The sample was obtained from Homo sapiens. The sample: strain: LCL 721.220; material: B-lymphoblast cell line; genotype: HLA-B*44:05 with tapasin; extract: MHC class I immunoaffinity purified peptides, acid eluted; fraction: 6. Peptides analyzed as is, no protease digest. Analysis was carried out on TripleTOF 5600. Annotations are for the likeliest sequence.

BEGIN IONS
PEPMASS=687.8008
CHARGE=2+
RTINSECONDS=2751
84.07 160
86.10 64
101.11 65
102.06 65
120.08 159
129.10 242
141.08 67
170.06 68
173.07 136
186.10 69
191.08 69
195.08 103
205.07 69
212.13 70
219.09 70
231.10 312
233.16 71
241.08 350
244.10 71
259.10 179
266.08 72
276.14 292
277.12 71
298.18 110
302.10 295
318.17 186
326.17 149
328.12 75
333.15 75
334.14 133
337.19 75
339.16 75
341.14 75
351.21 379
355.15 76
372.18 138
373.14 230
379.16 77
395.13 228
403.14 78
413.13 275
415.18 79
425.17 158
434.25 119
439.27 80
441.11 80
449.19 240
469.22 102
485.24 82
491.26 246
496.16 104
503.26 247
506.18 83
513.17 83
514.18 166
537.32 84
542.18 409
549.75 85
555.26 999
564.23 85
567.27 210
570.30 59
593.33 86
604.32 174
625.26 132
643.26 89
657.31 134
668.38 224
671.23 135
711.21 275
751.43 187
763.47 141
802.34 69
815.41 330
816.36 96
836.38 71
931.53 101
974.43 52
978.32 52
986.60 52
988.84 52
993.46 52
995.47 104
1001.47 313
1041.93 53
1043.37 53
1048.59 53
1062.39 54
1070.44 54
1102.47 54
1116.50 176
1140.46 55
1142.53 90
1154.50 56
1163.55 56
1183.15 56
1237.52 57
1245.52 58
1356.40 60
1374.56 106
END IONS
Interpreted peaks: 555.26 is y5, 815.41 is y7 +FL, 1001.47 is y9 +GE, 1116.50 is y10 +D, 1245.52 is y11 +E, 491.26 is y5-CH4SO, 549.75 is y10-H2O 2+, 241.08 is b2-H2O, 413.13 is b4-H2O, 542.18 is b5-H2O, 802.34 is b7-H2O, 231.10 is a2, 302.10 is int. EDG, 120.08 is imm F
Top candidate: EEDGEFLGM[+15.9949]KGF
Est. probability: 90%
Modifications: oxidation on M9; Formula: C60H87N13O22S; Theoretical neutral mass: 1373.5809 Da; Error: +4.4 ppm; Share of listed intensity explained: 30%; Backbone bonds with an ion: 5 of 11; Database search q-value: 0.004; Protein match: Protein YIPF3 (YIPF3, Q9GZM5); Protein positions: 74-85; Measured neutral mass: 1373.587 Da; Residues whose order the peaks leave open: G4-E5, F6-L7, G8-F12